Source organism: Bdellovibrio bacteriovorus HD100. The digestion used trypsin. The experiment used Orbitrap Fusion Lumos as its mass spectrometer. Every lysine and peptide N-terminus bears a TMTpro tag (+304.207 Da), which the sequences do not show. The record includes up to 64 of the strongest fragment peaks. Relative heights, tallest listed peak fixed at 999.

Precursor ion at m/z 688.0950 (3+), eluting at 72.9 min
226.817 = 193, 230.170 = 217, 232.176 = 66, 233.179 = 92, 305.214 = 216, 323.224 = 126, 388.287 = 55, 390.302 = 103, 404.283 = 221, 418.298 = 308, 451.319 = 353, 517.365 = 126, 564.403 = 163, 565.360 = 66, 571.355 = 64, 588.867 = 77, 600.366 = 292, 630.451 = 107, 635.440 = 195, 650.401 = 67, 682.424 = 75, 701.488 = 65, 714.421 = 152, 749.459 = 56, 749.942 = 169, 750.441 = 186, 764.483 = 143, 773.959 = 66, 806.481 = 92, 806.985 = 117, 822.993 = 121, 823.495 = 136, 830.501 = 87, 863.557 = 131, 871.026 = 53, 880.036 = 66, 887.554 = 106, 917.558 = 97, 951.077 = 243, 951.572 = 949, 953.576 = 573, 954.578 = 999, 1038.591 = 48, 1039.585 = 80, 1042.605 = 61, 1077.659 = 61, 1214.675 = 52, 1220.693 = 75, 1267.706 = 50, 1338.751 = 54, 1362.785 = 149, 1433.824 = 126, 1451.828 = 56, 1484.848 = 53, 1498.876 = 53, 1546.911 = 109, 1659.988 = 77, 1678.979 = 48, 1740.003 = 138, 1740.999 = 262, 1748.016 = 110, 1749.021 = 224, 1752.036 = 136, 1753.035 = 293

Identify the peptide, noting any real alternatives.
IFSKDVEAIK 99%

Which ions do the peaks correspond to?
whole tag at 305.21; a1+ at 390.30; b1+ at 418.30; y1+ at 451.32; y2+ at 564.40; b5++ at 600.37; y3+ at 635.44; parent-NH3+++ at 682.42; b7++ at 714.42; y8++ at 749.46; b8++ at 749.94; b8++ 13C at 750.44; y4+ at 764.48; b9++ at 806.48; b9++ 13C at 806.99; y9++ at 822.99; y9++ 13C at 823.50; y5+ at 863.56; b8+ at 1498.88